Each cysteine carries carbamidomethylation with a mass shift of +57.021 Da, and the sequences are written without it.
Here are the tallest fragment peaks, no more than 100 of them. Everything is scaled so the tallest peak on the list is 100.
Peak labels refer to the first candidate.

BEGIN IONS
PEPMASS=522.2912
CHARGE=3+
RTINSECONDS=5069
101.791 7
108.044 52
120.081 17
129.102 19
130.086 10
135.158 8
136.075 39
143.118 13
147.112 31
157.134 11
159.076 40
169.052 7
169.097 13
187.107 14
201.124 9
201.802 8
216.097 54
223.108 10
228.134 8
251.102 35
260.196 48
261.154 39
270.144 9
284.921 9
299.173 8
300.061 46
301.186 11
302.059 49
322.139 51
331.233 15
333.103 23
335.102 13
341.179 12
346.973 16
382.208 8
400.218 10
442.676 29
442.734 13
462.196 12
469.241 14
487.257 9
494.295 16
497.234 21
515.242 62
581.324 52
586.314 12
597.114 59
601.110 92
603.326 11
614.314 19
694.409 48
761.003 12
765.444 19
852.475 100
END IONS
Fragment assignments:
129.102,y1-H2O
130.086,y1-NH3
136.075,Y immonium
147.112,y1
159.076,b2
169.097,VS-H2O internal
187.107,VS internal
201.124,LS internal
216.097,b3
223.108,SY-CO internal
228.134,GGL internal
251.102,SY internal
260.196,y2
299.173,GGLA internal
322.139,SYA internal
331.233,y3
382.208,b5-H2O
400.218,b5
494.295,y4
497.234,b6-H2O
515.242,b6
581.324,y5
586.314,a7
614.314,b7
694.409,y6
765.444,y7
852.475,y8
Matches: {"TGGLADVVSALSYALK": "99%"}
Modifications: none; Explained intensity: 56%; Cleavages seen: 13 of 15; Measured neutral mass: 1563.852 Da; Residues the ladder does not order: T1-G2, L4-A5

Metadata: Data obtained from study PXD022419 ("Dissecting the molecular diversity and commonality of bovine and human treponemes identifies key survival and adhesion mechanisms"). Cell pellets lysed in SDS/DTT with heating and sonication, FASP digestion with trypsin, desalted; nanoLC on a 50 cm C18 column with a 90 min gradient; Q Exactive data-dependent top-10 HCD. Experimental condition: material: cell pellet. The digestion used trypsin. Acquired on Q Exactive.